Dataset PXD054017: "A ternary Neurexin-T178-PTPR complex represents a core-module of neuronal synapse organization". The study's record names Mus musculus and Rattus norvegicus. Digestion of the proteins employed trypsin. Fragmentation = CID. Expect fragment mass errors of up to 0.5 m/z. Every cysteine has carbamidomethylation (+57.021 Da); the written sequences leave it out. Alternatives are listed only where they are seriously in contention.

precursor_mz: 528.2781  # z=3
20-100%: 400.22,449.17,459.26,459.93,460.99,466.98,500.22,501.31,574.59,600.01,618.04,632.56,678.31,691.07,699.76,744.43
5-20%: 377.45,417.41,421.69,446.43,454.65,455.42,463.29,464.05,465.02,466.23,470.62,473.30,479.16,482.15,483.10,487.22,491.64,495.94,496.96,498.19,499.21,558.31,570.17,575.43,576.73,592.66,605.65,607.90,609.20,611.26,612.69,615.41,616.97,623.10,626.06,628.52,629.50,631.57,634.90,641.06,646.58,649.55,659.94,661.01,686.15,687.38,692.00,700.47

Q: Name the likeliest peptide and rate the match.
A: ALPSVGLQSDQSPQR
Est. probability: 95%

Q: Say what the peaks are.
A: 400.22 (y3), 487.22 (y4), 615.41 (y5), 473.30 (y8++), 558.31 (y10++), 607.90 (y11++), 699.76 (y13++), 641.06 (b13++)

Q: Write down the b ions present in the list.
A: b13.